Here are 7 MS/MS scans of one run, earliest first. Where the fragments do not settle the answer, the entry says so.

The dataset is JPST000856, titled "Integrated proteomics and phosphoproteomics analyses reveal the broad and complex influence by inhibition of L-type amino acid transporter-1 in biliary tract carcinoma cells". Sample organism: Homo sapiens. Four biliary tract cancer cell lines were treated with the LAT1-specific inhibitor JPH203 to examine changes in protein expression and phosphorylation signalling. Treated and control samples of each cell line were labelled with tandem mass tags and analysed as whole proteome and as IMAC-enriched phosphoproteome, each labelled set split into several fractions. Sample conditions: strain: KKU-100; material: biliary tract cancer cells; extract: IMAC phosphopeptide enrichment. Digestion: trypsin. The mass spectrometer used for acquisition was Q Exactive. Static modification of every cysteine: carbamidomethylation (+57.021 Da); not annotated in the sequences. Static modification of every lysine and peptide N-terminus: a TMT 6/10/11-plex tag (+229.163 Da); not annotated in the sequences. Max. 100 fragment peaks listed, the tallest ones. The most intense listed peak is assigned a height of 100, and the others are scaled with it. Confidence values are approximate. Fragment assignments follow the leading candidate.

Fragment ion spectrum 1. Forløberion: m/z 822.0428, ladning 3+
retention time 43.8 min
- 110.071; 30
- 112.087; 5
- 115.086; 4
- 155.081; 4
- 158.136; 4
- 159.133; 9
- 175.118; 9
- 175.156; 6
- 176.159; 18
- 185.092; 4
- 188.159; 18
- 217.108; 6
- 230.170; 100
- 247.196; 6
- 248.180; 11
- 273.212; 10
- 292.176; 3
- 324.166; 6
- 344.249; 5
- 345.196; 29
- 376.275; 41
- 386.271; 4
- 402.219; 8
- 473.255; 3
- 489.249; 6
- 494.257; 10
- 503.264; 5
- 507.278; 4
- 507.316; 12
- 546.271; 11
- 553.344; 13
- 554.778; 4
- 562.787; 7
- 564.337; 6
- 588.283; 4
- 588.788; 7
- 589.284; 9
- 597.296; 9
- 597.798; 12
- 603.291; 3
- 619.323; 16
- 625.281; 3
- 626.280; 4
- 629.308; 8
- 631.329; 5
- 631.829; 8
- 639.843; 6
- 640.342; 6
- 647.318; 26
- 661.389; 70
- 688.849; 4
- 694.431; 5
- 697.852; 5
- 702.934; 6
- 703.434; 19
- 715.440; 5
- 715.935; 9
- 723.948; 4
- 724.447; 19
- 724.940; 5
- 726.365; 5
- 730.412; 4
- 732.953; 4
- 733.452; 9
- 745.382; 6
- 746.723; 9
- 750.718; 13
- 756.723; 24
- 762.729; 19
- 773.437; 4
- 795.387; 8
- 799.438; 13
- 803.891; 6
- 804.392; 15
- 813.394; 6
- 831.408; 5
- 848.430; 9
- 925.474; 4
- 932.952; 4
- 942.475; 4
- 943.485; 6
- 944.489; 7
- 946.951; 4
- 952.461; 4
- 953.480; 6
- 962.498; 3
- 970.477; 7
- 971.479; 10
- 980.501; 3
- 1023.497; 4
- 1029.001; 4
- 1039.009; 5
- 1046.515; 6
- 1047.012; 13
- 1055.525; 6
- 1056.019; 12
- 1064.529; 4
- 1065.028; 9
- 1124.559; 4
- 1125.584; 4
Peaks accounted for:
y1 +K: 376.275
y2 +M: 507.316
y3 +G: 564.337
y4 +P: 661.389
b1 +D: 345.196
b2 +G: 402.219
b3 +S: 489.249
b4 +G: 546.271
b5 +T: 647.318
b7 +PS: 831.408
b8²⁺ +R: 494.257
b9 +H: 1124.559
b9²⁺: 562.787
y5-H3PO4: 730.412
b5-H2O: 629.308
b6-H2O: 726.365
b7-H2O: 813.394
b8-NH3: 970.477
b10-H3PO4²⁺: 597.296
a5: 619.323
immonium H: 110.071
immonium R-NH3: 112.087
whole tag: 230.170
b10-H3PO4²⁺+i: 597.798
b8-NH3+i: 971.479
Peptide candidates:
1. DGSGTPSRHS[Phospho]LSGSS[Phospho]PGMK as its M+1 isotope (confidence 0.65)
2. DGSGTPSRHSLSGS[Phospho]S[Phospho]PGMK as its M+1 isotope (confidence 0.10)
3. DGSGTPSRHS[Phospho]LSGS[Phospho]SPGMK as its M+1 isotope (confidence 0.05)
4. DGSGTPSRHSLS[Phospho]GSS[Phospho]PGMK as its M+1 isotope (confidence 0.05)
Protein match: Serine/arginine repetitive matrix protein 2 (SRRM2, Q9UQ35)
Residues: 1449-1467
Taxon: Homo sapiens

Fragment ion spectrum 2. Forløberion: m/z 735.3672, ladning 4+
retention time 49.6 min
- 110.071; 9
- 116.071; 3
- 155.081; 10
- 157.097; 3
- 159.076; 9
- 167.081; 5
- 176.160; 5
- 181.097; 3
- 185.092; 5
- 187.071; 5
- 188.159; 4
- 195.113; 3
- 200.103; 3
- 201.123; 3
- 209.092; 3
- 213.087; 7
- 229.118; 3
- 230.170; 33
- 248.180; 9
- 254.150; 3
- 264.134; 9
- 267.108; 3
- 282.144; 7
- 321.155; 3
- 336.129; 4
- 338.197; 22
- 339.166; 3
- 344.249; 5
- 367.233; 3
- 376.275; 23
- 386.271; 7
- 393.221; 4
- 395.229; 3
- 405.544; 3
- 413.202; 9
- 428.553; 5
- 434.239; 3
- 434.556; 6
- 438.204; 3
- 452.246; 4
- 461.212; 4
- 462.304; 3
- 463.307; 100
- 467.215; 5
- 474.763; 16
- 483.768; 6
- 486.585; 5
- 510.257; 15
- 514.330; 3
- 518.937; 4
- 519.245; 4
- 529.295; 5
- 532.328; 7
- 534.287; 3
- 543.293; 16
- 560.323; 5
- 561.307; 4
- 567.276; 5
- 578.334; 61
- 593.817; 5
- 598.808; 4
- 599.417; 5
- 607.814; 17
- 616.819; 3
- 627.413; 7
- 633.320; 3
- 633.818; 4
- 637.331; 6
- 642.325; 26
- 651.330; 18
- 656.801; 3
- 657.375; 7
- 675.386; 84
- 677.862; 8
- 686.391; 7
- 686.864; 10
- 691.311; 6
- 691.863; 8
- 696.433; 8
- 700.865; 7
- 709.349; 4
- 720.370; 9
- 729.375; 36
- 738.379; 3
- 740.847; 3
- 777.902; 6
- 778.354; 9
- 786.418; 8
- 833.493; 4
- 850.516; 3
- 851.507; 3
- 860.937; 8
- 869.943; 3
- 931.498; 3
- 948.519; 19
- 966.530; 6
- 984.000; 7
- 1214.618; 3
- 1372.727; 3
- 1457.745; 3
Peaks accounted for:
y1 +K: 376.275
y2 +S: 463.307
y3 +N[Deamidated]: 578.334
y4 +P: 675.386
y4²⁺: 338.197
b1 +R: 386.271
b2 +Q: 514.330
b3 +L: 627.413
b5 +SH: 851.507
b6 +D: 966.530
b6²⁺: 483.768
b8²⁺ +HE: 616.819
b9³⁺ +S[Phospho]: 467.215
b11³⁺ +VG: 519.245
y3-H2O: 560.323
y3-NH3: 561.307
y4-H2O: 657.375
y5-NH3: 786.418
y5-H2O²⁺: 393.221
b4-H2O: 696.433
b5-H2O: 833.493
b6-H2O: 948.519
b6-H2O²⁺: 474.763
b7-H2O²⁺: 543.293
b8-H2O: 1214.618
b8-H2O²⁺: 607.814
b9-H3PO4²⁺: 651.330
b9-H2O²⁺: 691.311
b10-H3PO4²⁺: 700.865
b10-H2O²⁺: 740.847
b11-H3PO4: 1457.745
b11-H3PO4²⁺: 729.375
b12-H3PO4²⁺: 777.902
b14-H3PO4²⁺: 869.943
b16-H3PO4²⁺: 984.000
a3: 599.417
int. GP: 155.081
int. VG: 157.097
int. DA-CO: 159.076
int. PS-H2O: 167.081
int. PS: 185.092
int. DA: 187.071
int. PP: 195.113
int. AQ: 200.103
int. LS: 201.123
int. PN[Deamidated]: 213.087
int. LD: 229.118
int. VGP: 254.150
int. PPS-H2O: 264.134
int. HE: 267.108
int. PPS: 282.144
int. GPPS: 339.166
int. PPSL: 395.229
int. PSLD: 413.202
int. PPSLD: 510.257
immonium H: 110.071
whole tag: 230.170
Peptide candidates:
1. RQLSHDHES[Phospho]VGPPSLDAQPN[Deamidated]SK (confidence 0.90)
Molecular formula: C116[13C]8H199N34[15N]2O44P
Protein match: Rho GTPase-activating protein 21 (ARHGAP21, Q5T5U3)
Residues: 854-875
Taxon: Homo sapiens

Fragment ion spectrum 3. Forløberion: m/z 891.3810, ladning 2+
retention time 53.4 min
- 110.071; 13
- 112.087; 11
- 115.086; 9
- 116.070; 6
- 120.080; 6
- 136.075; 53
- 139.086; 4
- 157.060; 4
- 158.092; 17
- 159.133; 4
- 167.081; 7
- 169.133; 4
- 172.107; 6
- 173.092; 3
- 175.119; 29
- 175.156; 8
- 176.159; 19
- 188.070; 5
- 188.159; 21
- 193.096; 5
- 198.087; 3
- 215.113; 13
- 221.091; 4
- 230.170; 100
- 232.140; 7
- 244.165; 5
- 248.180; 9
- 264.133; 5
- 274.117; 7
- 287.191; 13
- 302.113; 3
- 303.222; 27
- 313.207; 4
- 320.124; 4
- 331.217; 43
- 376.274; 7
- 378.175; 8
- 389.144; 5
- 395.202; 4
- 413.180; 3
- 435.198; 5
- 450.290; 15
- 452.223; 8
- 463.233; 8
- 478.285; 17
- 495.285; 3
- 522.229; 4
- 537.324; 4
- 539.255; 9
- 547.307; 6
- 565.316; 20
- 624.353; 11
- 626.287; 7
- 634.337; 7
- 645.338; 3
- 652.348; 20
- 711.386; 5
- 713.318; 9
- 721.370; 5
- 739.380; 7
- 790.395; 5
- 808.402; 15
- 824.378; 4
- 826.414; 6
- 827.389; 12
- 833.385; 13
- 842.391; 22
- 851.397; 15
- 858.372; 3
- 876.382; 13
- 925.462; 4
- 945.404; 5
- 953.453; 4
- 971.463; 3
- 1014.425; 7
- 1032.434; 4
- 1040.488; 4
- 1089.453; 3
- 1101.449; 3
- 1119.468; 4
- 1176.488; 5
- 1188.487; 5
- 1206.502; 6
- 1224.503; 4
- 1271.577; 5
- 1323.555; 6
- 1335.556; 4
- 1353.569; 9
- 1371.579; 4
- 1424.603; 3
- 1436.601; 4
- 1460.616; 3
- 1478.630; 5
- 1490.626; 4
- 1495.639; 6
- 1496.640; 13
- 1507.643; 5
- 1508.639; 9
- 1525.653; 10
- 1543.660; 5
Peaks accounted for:
y1 +R: 175.119
y2 +G: 232.140
y3 +Y: 395.202
y4 +G: 452.223
y5 +S: 539.255
y6 +S: 626.287
y7 +S: 713.318
y8 +Y: 876.382
b1 +T: 331.217
b2 +F: 478.285
b3 +S: 565.316
b4 +S: 652.348
b5 +S: 739.380
y1-NH3: 158.092
y2-NH3: 215.113
y3-NH3: 378.175
y4-NH3: 435.198
y5-NH3: 522.229
y8-H2O: 858.372
y9-H3PO4: 945.404
y10-H3PO4: 1032.434
y11-H3PO4: 1119.468
y12-H3PO4: 1206.502
y13-H3PO4: 1353.569
b3-H2O: 547.307
b4-H2O: 634.337
b5-H2O: 721.370
b6-H3PO4: 808.402
b7-H3PO4: 971.463
a1: 303.222
a2: 450.290
a3: 537.324
a4: 624.353
a5: 711.386
precursor-H3PO4²⁺: 842.391
int. GY-CO: 193.096
int. GY: 221.091
immonium R-NH3: 112.087
immonium F: 120.080
immonium Y: 136.075
whole tag: 230.170
Peptide candidates:
1. TFSSSS[Phospho]YSSSGYGR (confidence 0.95)
Molecular formula: C70[13C]4H110N18[15N]O30P
Protein match: Plectin (PLEC, Q15149)
Residues: 4653-4666
Taxon: Homo sapiens

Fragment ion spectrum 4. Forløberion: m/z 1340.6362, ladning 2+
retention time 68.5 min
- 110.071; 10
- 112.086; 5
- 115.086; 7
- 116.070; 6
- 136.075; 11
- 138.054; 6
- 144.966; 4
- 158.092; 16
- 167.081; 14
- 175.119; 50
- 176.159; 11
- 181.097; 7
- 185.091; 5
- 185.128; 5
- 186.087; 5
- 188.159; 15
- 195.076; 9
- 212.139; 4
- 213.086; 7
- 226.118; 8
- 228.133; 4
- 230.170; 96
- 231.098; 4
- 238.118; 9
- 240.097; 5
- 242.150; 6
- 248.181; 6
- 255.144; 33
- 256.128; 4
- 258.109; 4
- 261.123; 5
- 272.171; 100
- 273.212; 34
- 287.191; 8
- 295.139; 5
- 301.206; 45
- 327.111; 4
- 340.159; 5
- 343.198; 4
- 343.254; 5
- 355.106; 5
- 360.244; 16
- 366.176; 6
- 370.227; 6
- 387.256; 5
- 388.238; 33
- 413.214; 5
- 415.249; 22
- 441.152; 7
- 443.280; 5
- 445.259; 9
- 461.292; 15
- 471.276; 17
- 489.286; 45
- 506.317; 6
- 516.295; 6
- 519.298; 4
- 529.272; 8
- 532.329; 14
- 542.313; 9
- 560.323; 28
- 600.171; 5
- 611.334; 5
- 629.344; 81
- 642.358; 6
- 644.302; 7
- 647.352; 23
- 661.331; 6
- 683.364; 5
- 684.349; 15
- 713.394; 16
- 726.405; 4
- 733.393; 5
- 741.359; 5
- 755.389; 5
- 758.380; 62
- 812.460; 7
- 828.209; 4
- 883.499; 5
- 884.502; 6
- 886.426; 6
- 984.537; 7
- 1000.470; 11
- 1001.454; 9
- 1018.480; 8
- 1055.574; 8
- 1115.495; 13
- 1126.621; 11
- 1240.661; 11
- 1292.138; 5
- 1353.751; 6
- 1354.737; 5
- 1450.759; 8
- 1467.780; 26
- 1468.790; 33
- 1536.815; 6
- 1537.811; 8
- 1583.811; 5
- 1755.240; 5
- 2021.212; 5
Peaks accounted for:
y1 +R: 175.119
y2 +P: 272.171
y4 +QE: 529.272
y5 +L: 642.358
y6 +A: 713.394
y7 +V: 812.460
y8 +A: 883.499
y9 +T: 984.537
y10 +A: 1055.574
y11 +A: 1126.621
y12 +N: 1240.661
y13 +I: 1353.751
y14 +N: 1467.780
b1 +A: 301.206
b2 +S: 388.238
b3 +T: 489.286
b4 +A: 560.323
y1-NH3: 158.092
y2-NH3: 255.144
y14-NH3: 1450.759
b2-H2O: 370.227
b3-H2O: 471.276
b4-H2O: 542.313
b5-H3PO4: 629.344
b7-H3PO4: 886.426
b8-H3PO4: 1000.470
b9-H3PO4: 1115.495
a1: 273.212
a2: 360.244
a3: 461.292
a4: 532.329
int. AL: 185.128
int. NA: 186.087
int. NI: 228.133
int. QE-H2O: 240.097
int. LQ: 242.150
int. QE: 258.109
int. ATAV: 343.198
int. NINA: 413.214
immonium R-NH3: 112.086
whole tag: 230.170
y14+i: 1468.790
Peptide candidates:
1. ASTAS[Phospho]PCNN[Deamidated]NINAATAVALQEPR (confidence 0.80)
2. ASTAS[Phospho]PCN[Deamidated]NNINAATAVALQEPR (confidence 0.05)
Protein match: La-related protein 4 (LARP4, Q71RC2)
Residues: 593-615
Taxon: Homo sapiens

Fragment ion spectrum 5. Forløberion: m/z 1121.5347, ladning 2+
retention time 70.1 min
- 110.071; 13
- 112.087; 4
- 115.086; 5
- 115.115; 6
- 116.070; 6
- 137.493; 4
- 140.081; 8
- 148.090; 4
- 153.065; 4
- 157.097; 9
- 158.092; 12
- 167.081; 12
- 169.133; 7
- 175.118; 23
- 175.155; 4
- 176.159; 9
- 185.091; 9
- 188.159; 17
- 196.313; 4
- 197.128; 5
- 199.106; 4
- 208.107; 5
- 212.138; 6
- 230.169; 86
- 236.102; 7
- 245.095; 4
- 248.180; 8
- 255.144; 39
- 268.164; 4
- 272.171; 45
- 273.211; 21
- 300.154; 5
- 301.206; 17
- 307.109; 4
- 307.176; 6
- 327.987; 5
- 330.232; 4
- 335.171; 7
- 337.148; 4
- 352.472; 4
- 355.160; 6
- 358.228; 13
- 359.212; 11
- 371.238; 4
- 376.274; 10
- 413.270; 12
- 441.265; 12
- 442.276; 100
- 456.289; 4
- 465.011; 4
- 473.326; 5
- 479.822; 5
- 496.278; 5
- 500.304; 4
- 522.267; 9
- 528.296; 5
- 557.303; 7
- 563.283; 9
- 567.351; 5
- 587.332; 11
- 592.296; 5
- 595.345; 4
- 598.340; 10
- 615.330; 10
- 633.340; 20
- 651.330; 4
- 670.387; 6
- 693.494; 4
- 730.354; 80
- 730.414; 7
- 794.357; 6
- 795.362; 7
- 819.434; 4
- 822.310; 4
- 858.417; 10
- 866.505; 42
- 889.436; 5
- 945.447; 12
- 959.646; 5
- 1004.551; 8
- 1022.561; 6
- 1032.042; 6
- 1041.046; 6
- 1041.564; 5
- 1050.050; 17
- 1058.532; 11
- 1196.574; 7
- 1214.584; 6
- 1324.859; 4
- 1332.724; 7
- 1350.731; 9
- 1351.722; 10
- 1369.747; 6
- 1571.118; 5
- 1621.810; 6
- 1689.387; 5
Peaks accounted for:
y1 +R: 175.118
y2 +P: 272.171
y3 +V: 371.238
y4 +A: 442.276
y5 +D: 557.303
y6 +L: 670.387
y8 +PV: 866.505
b1 +A: 301.206
b2 +G: 358.228
b4 +M[Oxidation]S: 592.296
y1-NH3: 158.092
y2-NH3: 255.144
y10-H2O: 1022.561
y13-H2O: 1350.731
y13-NH3: 1351.722
b3-CH4SO: 441.265
b4-CH4SO: 528.296
a1: 273.211
a2: 330.232
int. AVP: 268.164
int. LDA: 300.154
int. PVLDA: 496.278
int. PVLDAV: 595.345
immonium R-NH3: 112.087
whole tag: 230.169
Peptide candidates:
1. AGM[Oxidation]SS[Phospho]NQSISSPVLDAVPR as its M+1 isotope (confidence 0.45)
2. AGM[Oxidation]SS[Phospho]N[Deamidated]QSISSPVLDAVPR (confidence 0.35)
3. AGM[Oxidation]SSNQSISS[Phospho]PVLDAVPR as its M+1 isotope (confidence 0.05)
Protein match: Serine/arginine repetitive matrix protein 2 (SRRM2, Q9UQ35)
Residues: 1394-1412
Taxon: Homo sapiens

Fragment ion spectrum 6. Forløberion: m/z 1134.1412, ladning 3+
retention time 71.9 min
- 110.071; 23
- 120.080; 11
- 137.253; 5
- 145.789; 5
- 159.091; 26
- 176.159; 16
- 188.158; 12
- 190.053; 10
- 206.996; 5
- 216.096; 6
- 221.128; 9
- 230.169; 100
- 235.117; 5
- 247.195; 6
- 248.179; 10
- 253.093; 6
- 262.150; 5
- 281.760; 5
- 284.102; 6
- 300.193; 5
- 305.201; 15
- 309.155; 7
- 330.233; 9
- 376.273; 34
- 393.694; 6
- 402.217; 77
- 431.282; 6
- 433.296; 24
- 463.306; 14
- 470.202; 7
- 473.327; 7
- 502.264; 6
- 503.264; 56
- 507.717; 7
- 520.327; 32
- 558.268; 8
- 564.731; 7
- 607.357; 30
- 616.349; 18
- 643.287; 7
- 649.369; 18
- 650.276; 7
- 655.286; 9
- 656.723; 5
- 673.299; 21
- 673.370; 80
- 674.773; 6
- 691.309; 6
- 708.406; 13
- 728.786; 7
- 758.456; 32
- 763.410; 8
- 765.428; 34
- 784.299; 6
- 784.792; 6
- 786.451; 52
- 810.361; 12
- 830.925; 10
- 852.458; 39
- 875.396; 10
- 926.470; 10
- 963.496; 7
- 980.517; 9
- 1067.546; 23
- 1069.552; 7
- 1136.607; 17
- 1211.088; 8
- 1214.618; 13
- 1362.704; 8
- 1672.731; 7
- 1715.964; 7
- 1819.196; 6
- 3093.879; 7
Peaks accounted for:
y1 +K: 376.273
y2 +S: 463.306
y3 +G: 520.327
y4 +S: 607.357
y5 +T: 708.406
y6 +G: 765.428
y7 +S: 852.458
y8 +Q: 980.517
y9 +S: 1067.546
y10 +F: 1214.618
b2 +GN[Deamidated]: 402.217
y8-NH3: 963.496
b4-H3PO4: 558.268
b5-H3PO4: 673.299
b6-H3PO4: 810.361
b7-H3PO4²⁺: 470.202
b11-H3PO4²⁺: 728.786
immonium H: 110.071
immonium F: 120.080
immonium W: 159.091
whole tag: 230.169
Peptide candidates:
1. GN[Deamidated]S[Phospho]SDHEGCWNEESWTFSQSGTSGSK (confidence 0.90)
Molecular formula: C133[13C]8H205N36[15N]2O56PS
Protein match: HMG box transcription factor BBX (BBX, Q8WY36)
Residues: 646-671
Taxon: Homo sapiens

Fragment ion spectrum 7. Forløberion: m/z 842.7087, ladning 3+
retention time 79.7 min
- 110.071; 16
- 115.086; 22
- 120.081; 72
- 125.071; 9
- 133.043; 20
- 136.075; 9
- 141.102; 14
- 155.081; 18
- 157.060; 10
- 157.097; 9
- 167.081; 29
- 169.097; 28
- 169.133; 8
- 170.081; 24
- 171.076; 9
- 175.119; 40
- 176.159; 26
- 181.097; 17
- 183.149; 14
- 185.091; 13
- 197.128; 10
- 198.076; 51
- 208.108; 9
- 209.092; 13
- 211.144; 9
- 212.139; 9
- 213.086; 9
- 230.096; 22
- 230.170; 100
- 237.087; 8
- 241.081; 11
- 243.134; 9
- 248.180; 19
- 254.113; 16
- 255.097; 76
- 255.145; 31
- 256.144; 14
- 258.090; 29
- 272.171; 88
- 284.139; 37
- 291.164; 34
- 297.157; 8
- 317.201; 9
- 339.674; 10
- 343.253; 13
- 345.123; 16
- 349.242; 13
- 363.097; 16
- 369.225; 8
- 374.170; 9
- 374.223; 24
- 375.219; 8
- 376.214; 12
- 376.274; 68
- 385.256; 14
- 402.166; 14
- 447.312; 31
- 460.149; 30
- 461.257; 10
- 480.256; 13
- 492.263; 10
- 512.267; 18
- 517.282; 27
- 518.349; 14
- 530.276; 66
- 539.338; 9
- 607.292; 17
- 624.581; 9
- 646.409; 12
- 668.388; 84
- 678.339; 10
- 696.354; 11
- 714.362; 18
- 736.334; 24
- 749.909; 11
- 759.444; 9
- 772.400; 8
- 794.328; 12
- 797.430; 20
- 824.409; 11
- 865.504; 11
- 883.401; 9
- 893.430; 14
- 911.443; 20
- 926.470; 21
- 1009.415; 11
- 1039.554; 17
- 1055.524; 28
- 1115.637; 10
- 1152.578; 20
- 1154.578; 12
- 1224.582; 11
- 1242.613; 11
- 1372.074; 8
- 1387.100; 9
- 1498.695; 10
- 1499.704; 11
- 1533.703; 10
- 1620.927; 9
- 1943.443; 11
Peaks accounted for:
y1 +R: 175.119
y2 +P: 272.171
y3 +L: 385.256
y5 +PW: 668.388
y6 +E: 797.430
y7 +E: 926.470
y8 +L: 1039.554
y9 +D: 1154.578
y12 +PCS: 1498.695
b1 +S: 317.201
b2 +G: 374.223
b3 +S: 461.257
y2-NH3: 255.145
y10-NH3: 1224.582
b4-H3PO4: 530.276
b6-H3PO4: 714.362
b6-H2O: 794.328
b8-H2O: 1009.415
int. SPC: 345.123
int. CSD: 363.097
int. PCSD: 460.149
immonium C(cam): 133.043
whole tag: 230.170
y12+i: 1499.704
Peptide candidates:
1. SGSS[Phospho]PSQSPCSDLEEPWLPR as its M+1 isotope (confidence 0.95)
Molecular formula: C101[13C]4H163N27[15N]O40PS
Protein match: NHS-like protein 1 (NHSL1, Q5SYE7)
Residues: 720-739
Taxon: Homo sapiens